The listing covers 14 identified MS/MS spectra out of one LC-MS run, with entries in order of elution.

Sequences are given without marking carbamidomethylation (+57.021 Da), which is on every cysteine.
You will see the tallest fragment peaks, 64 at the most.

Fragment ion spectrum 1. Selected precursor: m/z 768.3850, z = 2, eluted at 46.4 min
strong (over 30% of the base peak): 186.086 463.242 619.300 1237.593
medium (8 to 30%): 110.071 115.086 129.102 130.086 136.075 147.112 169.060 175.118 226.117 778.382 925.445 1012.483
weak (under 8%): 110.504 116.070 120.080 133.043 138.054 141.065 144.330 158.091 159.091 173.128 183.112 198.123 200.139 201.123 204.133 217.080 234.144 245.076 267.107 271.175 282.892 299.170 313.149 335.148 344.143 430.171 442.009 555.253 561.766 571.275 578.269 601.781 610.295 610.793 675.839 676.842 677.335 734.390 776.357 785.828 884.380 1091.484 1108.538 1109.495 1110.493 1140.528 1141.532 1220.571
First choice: ANIPQSFTVDCRK
Confidence: 0.99
Cleavages seen: 9 of 12
Species: Sparus aurata
Marked peaks:
120.080,imm. F
129.102,y1-H2O
130.086,y1-NH3
133.043,imm. C(cam)
147.112,y1
158.091,a2
169.060,b2-NH3
173.128,TV-CO internal
183.112,TV-H2O internal
186.086,b2
198.123,PQ-CO internal
201.123,TV internal
226.117,PQ internal
271.175,a3
299.170,b3
313.149,PQS internal
463.242,y3
561.766,y9-H2O++
578.269,y4
610.295,y10-H2O++
610.793,y10-H2O++ 13C
619.300,y10++
675.839,y11++
677.335,y5
778.382,y6
925.445,y7
1012.483,y8
1220.571,y10-NH3
1237.593,y10

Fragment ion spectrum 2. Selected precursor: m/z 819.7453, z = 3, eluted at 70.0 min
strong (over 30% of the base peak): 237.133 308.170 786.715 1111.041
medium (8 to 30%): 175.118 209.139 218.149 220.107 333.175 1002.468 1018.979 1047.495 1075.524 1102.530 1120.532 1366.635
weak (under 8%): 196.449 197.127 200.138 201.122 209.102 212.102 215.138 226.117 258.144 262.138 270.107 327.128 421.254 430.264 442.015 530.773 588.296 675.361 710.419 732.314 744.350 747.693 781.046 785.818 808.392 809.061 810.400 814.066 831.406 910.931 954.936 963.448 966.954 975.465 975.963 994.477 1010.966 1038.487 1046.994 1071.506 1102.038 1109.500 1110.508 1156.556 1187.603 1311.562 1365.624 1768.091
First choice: VHAISESNRFEAEIRQEQDAK
Confidence: 0.90
Cleavages seen: 9 of 20
Species: Sparus aurata
Marked peaks:
200.138,y2-H2O
201.122,y2-NH3
209.102,HA internal
209.139,a2
218.149,y2
237.133,b2
308.170,b3
333.175,y3
421.254,b4
786.715,y20+++
810.400,y13++
814.066,precursor-NH3+++
966.954,y16-NH3++
975.465,y16++
975.963,y16++ 13C
1018.979,y17++
1075.524,y18++
1102.038,y19-H2O++
1102.530,y19-NH3++
1111.041,y19++
1120.532,b19++
1187.603,y10

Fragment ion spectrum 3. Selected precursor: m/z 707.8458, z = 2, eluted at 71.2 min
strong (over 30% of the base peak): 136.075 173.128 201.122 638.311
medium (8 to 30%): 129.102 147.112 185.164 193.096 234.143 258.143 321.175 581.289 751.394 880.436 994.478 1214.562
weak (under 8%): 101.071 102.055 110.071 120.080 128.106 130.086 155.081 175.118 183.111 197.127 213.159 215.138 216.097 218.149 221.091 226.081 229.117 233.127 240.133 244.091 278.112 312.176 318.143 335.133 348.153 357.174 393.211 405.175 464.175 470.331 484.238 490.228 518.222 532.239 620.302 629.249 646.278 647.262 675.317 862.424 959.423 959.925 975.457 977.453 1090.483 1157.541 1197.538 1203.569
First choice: SLGYNELGPYSSK
Confidence: 0.99
Cleavages seen: 11 of 12
Species: Sparus aurata
Marked peaks:
102.055,imm. E
129.102,y1-H2O
130.086,y1-NH3
136.075,imm. Y
147.112,y1
155.081,GP internal
173.128,a2
183.111,b2-H2O
193.096,GY-CO internal
201.122,b2
216.097,NE-CO internal
221.091,GY internal
226.081,NE-H2O internal
234.143,y2
240.133,b3-H2O
244.091,NE internal
258.143,b3
278.112,YN internal
318.143,GPY internal
321.175,y3
335.133,GYN internal
348.153,PYS internal
357.174,NEL internal
405.175,GPYS internal
464.175,GYNE internal
484.238,y4
518.222,b5-NH3
581.289,y5
620.302,y6-H2O
638.311,y6
646.278,b6-H2O
647.262,b6-NH3
751.394,y7
862.424,y8-H2O
880.436,y8
977.453,y9-NH3
994.478,y9
1157.541,y10
1197.538,y11-NH3
1214.562,y11

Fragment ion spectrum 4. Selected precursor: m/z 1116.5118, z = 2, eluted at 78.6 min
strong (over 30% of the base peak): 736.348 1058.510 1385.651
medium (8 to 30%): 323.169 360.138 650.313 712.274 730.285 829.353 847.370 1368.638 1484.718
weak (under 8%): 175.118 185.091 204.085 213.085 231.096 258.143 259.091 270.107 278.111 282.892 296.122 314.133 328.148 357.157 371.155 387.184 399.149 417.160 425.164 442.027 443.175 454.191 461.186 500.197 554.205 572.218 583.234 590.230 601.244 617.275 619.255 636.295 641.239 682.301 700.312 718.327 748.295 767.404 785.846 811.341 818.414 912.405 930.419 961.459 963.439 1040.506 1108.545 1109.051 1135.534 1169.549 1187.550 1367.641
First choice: ETTEESAVPTEPPQPSEFEK
Confidence: 0.99
Cleavages seen: 9 of 19
Species: Sparus aurata
Marked peaks:
185.091,PS internal
213.085,b2-H2O
231.096,b2
258.143,y2-H2O
259.091,EE internal
314.133,b3-H2O
323.169,PPQ internal
328.148,PTE internal
360.138,TEE internal
387.184,ESAV internal
417.160,EESA internal
443.175,b4-H2O
461.186,b4
572.218,b5-H2O
590.230,b5
636.295,y11-NH3++
650.313,PTEPPQ internal
730.285,b7-H2O
736.348,y6
748.295,b7
829.353,b8-H2O
847.370,b8
961.459,y8
1040.506,y9-H2O
1058.510,y9
1169.549,y10-H2O
1187.550,y10
1367.641,y12-H2O
1368.638,y12-H2O 13C
1385.651,y12
1484.718,y13

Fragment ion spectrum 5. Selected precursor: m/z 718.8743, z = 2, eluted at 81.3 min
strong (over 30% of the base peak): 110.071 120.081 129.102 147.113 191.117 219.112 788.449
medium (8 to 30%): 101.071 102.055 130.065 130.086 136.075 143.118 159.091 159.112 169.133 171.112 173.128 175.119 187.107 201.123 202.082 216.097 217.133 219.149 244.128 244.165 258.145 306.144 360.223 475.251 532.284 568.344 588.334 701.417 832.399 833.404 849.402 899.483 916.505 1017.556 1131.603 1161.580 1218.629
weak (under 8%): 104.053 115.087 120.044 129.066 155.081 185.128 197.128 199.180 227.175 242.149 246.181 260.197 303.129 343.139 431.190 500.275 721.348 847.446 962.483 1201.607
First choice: AFSNTQSLLDNVK
Confidence: 0.99
Cleavages seen: 11 of 12
Species: Sparus aurata
Marked peaks:
101.071,imm. Q
120.081,imm. F
129.102,y1-H2O
130.086,y1-NH3
147.113,y1
173.128,SL-CO internal
191.117,a2
199.180,LL-CO internal
201.123,SL internal
202.082,SN internal
216.097,NT internal
219.112,b2
227.175,LL internal
246.181,y2
303.129,SNT internal
306.144,b3
360.223,y3
431.190,SNTQ internal
475.251,y4
500.275,y9-H2O++
588.334,y5
701.417,y6
788.449,y7
849.402,b8
899.483,y8-NH3
916.505,y8
1017.556,y9
1131.603,y10
1201.607,y11-NH3
1218.629,y11

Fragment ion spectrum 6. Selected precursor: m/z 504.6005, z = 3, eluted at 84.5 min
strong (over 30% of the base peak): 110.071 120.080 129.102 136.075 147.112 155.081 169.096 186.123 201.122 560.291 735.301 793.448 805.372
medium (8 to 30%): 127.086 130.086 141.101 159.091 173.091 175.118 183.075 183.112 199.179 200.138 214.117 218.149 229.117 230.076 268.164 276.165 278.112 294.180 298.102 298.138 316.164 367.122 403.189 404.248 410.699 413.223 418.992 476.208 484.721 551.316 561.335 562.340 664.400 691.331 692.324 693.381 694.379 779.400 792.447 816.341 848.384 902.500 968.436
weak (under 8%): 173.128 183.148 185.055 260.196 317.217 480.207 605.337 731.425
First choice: YNREGDLLFSVAK
Confidence: 0.99
Cleavages seen: 8 of 12
Species: Sparus aurata
Marked peaks:
120.080,imm. F
129.102,y1-H2O
130.086,y1-NH3
136.075,imm. Y
147.112,y1
200.138,y2-H2O
201.122,y2-NH3
218.149,y2
278.112,b2
317.217,y3
404.248,y4
551.316,y5
664.400,y6
735.301,b6
848.384,b7
Probably co-isolated: EADNIYNMFHTR (3+, m/z 504.23): y1 175.118, y2 276.165, y3 413.223, y4 560.291, y5 691.331, y6 805.372, y7 968.436

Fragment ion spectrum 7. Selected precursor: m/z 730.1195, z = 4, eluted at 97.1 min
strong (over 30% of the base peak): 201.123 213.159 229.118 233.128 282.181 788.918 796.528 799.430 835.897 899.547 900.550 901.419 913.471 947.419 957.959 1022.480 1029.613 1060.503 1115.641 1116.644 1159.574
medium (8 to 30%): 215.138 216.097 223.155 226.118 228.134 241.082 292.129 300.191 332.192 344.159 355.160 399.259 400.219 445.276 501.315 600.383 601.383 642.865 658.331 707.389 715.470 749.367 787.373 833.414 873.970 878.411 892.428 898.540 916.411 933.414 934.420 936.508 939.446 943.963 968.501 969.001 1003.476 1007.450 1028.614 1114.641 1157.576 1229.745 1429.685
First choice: IVQTYHVNMAGTNPYTTINPQEINAK
Confidence: 0.90
Cleavages seen: 8 of 25
Species: Sparus aurata
Marked peaks:
201.123,y2-NH3
213.159,b2
332.192,y3
400.219,y7++
445.276,y4
658.331,b12++
799.430,y7
913.471,y8
1157.576,b10
1429.685,b13

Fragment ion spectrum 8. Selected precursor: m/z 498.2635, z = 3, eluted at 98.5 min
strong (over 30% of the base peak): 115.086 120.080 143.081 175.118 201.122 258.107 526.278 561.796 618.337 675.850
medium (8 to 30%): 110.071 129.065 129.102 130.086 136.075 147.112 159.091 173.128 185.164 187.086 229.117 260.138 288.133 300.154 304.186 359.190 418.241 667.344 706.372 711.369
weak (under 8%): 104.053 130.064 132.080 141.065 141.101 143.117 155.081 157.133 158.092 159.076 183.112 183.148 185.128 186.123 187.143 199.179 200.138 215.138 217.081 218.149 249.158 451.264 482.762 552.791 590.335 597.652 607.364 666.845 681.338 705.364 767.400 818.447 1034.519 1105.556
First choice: AADLASELDRIYR
Confidence: 0.99
Cleavages seen: 10 of 12
Species: Sparus aurata
Marked peaks:
115.086,a2
136.075,imm. Y
141.065,AS-H2O internal
143.081,b2
157.133,LA-CO internal
158.092,y1-NH3
159.076,AS internal
175.118,y1
185.128,LA internal
201.122,DL-CO internal
217.081,SE internal
229.117,DL internal
258.107,b3
300.154,ADL internal
304.186,y4++
418.241,y6++
451.264,y3
482.762,y7++
526.278,y8++
552.791,y9-H2O++
561.796,y9++
590.335,y4-NH3
607.364,y4
618.337,y10++
666.845,y11-H2O++
667.344,y11-NH3++
675.850,y11++
705.364,y5-NH3
711.369,y12++
818.447,y6-NH3
1034.519,y8-NH3
1105.556,y9-NH3

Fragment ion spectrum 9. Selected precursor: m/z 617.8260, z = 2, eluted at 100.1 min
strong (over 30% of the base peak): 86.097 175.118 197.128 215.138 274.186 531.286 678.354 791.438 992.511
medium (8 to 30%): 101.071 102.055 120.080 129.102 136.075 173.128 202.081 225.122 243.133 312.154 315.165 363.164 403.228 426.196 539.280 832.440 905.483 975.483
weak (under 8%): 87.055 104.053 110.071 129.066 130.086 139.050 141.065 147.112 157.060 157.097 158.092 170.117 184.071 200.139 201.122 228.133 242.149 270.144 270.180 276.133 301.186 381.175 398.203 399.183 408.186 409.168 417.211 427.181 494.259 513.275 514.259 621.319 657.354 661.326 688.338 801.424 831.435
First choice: ELSNLFQEVR
Confidence: 0.99
Cleavages seen: 8 of 9
Species: Sparus aurata
Marked peaks:
86.097,imm. L/I
87.055,imm. N
101.071,imm. Q
102.055,a1
120.080,imm. F
158.092,y1-NH3
173.128,LS-CO internal
175.118,y1
184.071,SN-H2O internal
200.139,NL-CO internal
201.122,LS internal
202.081,SN internal
215.138,a2
225.122,b2-H2O
228.133,NL internal
243.133,b2
274.186,y2
276.133,FQ internal
312.154,b3-H2O
315.165,LSN internal
403.228,y3
426.196,b4-H2O
427.181,b4-NH3
513.275,y4-H2O
514.259,y4-NH3
531.286,y4
539.280,b5-H2O
661.326,y5-NH3
678.354,y5
791.438,y6
905.483,y7
975.483,y8-NH3
992.511,y8

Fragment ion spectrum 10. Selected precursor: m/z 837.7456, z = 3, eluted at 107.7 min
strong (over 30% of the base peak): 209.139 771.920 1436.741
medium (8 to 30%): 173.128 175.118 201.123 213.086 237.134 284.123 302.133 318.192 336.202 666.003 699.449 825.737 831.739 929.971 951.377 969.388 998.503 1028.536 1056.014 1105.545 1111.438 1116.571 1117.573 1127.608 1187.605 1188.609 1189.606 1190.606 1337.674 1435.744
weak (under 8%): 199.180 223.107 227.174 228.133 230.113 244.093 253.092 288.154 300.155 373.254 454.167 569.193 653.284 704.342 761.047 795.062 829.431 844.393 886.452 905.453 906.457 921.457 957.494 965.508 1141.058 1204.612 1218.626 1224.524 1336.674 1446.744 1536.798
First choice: ETAVDHSNDPARFQEDLLNIAR
Confidence: 0.99
Cleavages seen: 10 of 21
Species: Sparus aurata
Marked peaks:
175.118,y1
199.180,LL-CO internal
213.086,b2-H2O
227.174,LL internal
228.133,LN internal
253.092,DH internal
284.123,b3-H2O
302.133,b3
454.167,DHSN internal
653.284,b6
699.449,y6
761.047,y20+++
771.920,y13++
829.431,y14++
831.739,precursor-H2O+++
886.452,y15++
921.457,y16-NH3++
929.971,y16++
951.377,b9-H2O
969.388,b9
998.503,y17++
1056.014,y18++
1105.545,y19++
1141.058,y20++

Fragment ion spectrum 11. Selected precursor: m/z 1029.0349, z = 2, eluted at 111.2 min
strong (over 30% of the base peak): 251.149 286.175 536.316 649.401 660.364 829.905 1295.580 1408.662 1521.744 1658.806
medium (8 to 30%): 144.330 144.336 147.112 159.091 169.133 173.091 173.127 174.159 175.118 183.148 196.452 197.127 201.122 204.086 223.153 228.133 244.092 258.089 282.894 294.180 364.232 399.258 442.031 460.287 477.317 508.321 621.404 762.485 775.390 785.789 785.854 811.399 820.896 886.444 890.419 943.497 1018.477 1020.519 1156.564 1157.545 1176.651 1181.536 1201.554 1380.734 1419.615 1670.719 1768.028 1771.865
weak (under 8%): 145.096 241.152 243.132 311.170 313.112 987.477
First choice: TAIIHLINYQDDAELATR
Confidence: 0.99
Cleavages seen: 13 of 17
Species: Sparus aurata
Marked peaks:
145.096,a2
173.091,b2
175.118,y1
223.153,IH-CO internal
228.133,IN internal
243.132,EL internal
244.092,QD internal
251.149,IH internal
286.175,b3
364.232,IIH internal
399.258,b4
460.287,y4
477.317,IIHL internal
508.321,a5
536.316,b5
621.404,a6
649.401,b6
660.364,y6
762.485,b7
775.390,y7
820.896,y14-H2O++
829.905,y14++
886.444,y15++
890.419,y8
1018.477,y9
1020.519,precursor-NH3++
1181.536,y10
1295.580,y11
1408.662,y12
1521.744,y13
1658.806,y14

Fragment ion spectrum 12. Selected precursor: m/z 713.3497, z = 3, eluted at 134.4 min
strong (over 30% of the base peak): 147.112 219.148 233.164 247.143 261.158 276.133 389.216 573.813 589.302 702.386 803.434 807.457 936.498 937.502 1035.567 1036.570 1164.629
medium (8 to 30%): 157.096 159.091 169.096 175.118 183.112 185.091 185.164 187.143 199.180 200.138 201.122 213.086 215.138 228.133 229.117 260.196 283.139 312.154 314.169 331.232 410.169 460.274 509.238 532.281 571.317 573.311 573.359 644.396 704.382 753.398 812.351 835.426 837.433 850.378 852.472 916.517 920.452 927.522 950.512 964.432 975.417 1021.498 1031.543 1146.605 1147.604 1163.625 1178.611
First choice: GFGHIGIAVPDVYAACDTFK
Confidence: 0.90
Cleavages seen: 5 of 19
Species: Sparus aurata
Marked peaks:
147.112,y1
276.133,b6-H2O++
573.311,b12-H2O++
753.398,b8
812.351,y7
852.472,b9
975.417,y8
1163.625,b12

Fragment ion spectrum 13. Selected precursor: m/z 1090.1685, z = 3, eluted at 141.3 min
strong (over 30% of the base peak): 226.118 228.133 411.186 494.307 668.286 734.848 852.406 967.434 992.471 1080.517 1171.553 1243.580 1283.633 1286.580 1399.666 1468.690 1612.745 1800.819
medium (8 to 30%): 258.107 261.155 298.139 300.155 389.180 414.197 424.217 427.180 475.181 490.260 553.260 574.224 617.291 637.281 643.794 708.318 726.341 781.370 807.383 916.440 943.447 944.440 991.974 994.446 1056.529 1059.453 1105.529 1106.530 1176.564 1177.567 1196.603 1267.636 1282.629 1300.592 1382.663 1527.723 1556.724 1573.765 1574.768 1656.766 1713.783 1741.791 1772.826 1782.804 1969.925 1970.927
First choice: NLSEVDRELDDLQEGSPQYLDALDEYNK
Confidence: 0.90
Cleavages seen: 19 of 27
Species: Sparus aurata
Marked peaks:
226.118,PQ internal
228.133,b2
258.107,QE internal
261.155,y2
298.139,b3-NH3
300.155,LDA internal
389.180,PQY internal
424.217,y3
427.180,b4-NH3
553.260,y4
617.291,PQYLD internal
643.794,b11++
668.286,y5
726.341,y12-NH3++
734.848,y12++
781.370,y6
852.406,y7
943.447,b8
967.434,y8
991.974,y17++
1056.529,b9
1080.517,y9
1171.553,b10
1243.580,y10
1286.580,b11
1399.666,b12
1468.690,y12
1527.723,b13
1612.745,y14
1656.766,b14
1713.783,b15
1741.791,y15
1772.826,a16
1782.804,b16-H2O
1800.819,b16
Probably co-isolated: KYTAPAVCFMIPPTDPEAVAIADNMASQQK (3+, m/z 1088.87): y4 490.260, y10 1105.529, y11 1176.564, b11 1282.629

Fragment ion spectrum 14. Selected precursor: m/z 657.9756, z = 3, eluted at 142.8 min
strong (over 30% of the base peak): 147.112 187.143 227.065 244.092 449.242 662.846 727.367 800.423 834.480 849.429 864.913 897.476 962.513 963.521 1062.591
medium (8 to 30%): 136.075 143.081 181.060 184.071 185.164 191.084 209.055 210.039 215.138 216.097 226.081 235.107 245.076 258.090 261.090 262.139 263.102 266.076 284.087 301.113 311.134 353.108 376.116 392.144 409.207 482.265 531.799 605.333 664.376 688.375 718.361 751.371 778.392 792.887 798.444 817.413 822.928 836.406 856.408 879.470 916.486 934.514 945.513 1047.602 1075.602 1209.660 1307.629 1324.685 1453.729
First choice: DQGSMEDFVEGLRVFDK
Confidence: 0.99
Cleavages seen: 13 of 16
Species: Sparus aurata
Marked peaks:
147.112,y1
216.097,a2
226.081,b2-H2O
227.065,b2-NH3
235.107,DF-CO internal
244.092,b2
245.076,ED internal
261.090,ME internal
262.139,y2
263.102,DF internal
284.087,b3-NH3
301.113,b3
376.116,MED internal
392.144,EDF internal
409.207,y3
482.265,y8++
531.799,y9++
605.333,y10++
662.846,y11++
664.376,y5
718.361,y12-H2O++
727.367,y12++
792.887,y13++
834.480,y7
836.406,y14++
856.408,y15-NH3++
864.913,y15++
945.513,y8-H2O
963.521,y8
1062.591,y9
1209.660,y10
1324.685,y11
1453.729,y12

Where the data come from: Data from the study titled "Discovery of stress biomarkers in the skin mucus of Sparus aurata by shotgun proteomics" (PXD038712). This one is from Sparus aurata. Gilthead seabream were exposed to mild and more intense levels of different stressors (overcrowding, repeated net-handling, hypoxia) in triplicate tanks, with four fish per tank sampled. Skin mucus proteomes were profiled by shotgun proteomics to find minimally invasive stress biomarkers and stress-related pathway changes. Sample details: material: skin mucus; treatment: hypoxia. For digestion, trypsin was used. Recorded on Q Exactive.